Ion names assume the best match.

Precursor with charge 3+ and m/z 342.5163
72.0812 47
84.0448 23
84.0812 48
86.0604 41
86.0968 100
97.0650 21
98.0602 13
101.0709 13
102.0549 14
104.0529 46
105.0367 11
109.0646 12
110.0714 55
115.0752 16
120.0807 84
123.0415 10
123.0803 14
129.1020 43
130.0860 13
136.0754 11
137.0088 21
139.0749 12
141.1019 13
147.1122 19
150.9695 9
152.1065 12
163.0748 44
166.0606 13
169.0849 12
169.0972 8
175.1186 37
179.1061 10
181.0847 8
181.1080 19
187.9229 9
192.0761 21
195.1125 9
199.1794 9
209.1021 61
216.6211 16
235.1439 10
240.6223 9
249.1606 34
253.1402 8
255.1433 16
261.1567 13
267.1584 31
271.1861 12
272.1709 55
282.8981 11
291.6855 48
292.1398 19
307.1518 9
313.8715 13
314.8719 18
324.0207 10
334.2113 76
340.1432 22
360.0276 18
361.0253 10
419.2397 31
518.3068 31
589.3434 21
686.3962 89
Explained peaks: y_1 at 175.12; y_2 at 272.17; y_3 at 419.24; y_4 at 518.31; y_5 at 589.34; y_6 at 686.40; b_3 at 340.14; y_2-17 at 255.14; immonium V at 72.08; immonium M at 104.05; immonium H at 110.07; immonium F at 120.08
Peptide: MAHPAVFPR, probability 0.99
Modifications: none | Chemical formula: C47H72N14O10S | Calculated mass: 1024.5277 Da | Error: -0.6 ppm | Intensity explained: 33% | Bond coverage: 6 of 8 | Residues whose order the peaks leave open: M1-H3

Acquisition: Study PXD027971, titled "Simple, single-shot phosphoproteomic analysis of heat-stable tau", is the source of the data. The study covers Macaca mulatta and Rattus norvegicus. Recorded for this sample: material: dorsolateral prefrontal cortex; time: 19.5 years of age; age group: aged, low tau phosphorylation; extract: heat-stable fraction, total lysate (unenriched). The digesting enzyme was trypsin. The mass spectrometer used for acquisition was Q Exactive.